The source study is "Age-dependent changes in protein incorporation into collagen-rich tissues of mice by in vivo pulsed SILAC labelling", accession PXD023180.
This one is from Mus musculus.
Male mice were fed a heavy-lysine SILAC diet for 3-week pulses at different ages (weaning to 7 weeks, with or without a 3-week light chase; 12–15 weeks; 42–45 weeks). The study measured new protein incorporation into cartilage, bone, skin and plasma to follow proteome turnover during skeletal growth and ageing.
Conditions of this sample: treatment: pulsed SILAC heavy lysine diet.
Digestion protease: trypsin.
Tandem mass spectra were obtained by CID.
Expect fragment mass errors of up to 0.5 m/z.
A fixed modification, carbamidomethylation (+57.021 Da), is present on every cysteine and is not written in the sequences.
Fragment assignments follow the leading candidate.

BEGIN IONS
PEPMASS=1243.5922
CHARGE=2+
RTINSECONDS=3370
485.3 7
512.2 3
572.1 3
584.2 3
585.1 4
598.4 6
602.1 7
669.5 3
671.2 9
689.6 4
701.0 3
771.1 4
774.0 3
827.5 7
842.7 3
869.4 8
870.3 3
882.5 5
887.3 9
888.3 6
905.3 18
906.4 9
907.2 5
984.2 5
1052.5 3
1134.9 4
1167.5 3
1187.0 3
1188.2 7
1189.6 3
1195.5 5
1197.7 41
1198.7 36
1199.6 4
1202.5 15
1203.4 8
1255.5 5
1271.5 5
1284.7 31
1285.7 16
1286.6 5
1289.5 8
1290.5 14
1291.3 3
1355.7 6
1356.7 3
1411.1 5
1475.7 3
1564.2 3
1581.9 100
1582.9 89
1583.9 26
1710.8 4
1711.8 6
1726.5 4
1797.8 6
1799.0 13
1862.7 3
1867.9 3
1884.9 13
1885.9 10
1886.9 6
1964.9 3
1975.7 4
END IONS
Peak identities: y4 at 512.2; y7 +TTI at 827.5; y11 at 1197.7; y12 +S at 1284.7; y13 +A at 1355.7; y15 +PE at 1581.9; y16 +E at 1710.8; y17 +S at 1797.8; y18 +S at 1884.9; b5 at 602.1; b8 +SSE at 905.3; b11 +PEA at 1202.5; b12 +S at 1289.5; y18-17 at 1867.9; b4-18 at 485.3; b5-18 at 584.2; b6-18 at 671.2; b8-18 at 887.3; b12-18 at 1271.5; b8 iso1 at 906.4; y11 iso1 at 1198.7; b11 iso1 at 1203.4; y12 iso1 at 1285.7; y13 iso1 at 1356.7; y15 iso1 at 1582.9; y18 iso1 at 1885.9
Suggested sequence: EEEDVSSEPEASPSADTTILFVK(+6.02)
Reliability: 90%
Molecular formula: C100[13C]6H166N24O44 | Bond coverage: 9 of 22 | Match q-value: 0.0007 | Precursor neutral mass: 2485.170 Da | Residues whose order the peaks leave open: E1-V5, P9-E10, P13-D16, T17-I19, L20-K23